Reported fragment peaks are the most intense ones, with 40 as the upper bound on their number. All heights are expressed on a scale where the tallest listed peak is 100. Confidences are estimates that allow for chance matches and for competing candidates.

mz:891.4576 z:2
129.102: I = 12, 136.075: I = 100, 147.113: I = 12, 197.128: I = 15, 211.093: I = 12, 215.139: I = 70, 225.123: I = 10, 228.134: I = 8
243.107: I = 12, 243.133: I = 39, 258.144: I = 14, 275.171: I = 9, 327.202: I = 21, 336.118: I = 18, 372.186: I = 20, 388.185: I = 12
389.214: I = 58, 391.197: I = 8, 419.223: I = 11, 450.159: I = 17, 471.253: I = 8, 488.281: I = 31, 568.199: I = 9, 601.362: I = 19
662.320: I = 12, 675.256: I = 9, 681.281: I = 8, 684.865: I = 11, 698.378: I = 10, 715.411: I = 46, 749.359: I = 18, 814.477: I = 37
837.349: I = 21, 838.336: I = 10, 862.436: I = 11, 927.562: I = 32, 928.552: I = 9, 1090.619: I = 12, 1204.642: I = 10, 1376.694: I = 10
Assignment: ELYGDNYLVNLVNQK [very high]
Modifications: none
Formula: C80H124N20O26
Calculated monoisotopic mass: 1780.8996 Da
Precursor mass error: +0.6 ppm
Cleavages seen: 10 of 14
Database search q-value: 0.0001
Protein match: Phosphatidylinositol-3-phosphatase SAC1 (SAC1, P32368)
Position in protein: 294-308
Protein's organism: Saccharomyces cerevisiae
Observed mass: 1780.901 Da
Assigned peaks:
imm(Y): 136.075
a2+: 215.139
y3+: 389.214
y6+: 715.411
b2+: 243.133
y7+: 814.477
y8+: 927.562
y4+: 488.281
LVN internal: 327.202
y3-NH3+: 372.186
y5+: 601.362
YGD internal: 336.118
YGDN internal: 450.159
y2-NH3+: 258.144
NQ internal: 243.107
y1-H2O+: 129.102
y1+: 147.113
y9+: 1090.619
b3-H2O+: 388.185
y6-NH3+: 698.378
b2-H2O+: 225.123
b6-NH3+: 675.256
y2+: 275.171
NYL internal: 391.197
NL internal: 228.134
y4-NH3+: 471.253

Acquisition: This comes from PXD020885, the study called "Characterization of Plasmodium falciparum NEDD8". The sample comes from Saccharomyces cerevisiae. Sample details: strain: BY4741; material: anti-HA immunoprecipitate of cell lysate; genotype: wild type; treatment: anti-HA immunoprecipitation; medium: YPD; extract: in-gel tryptic digest. The protein sample was treated with trypsin for digestion. The measurements used Q Exactive HF as the mass spectrometer and HCD for fragmentation.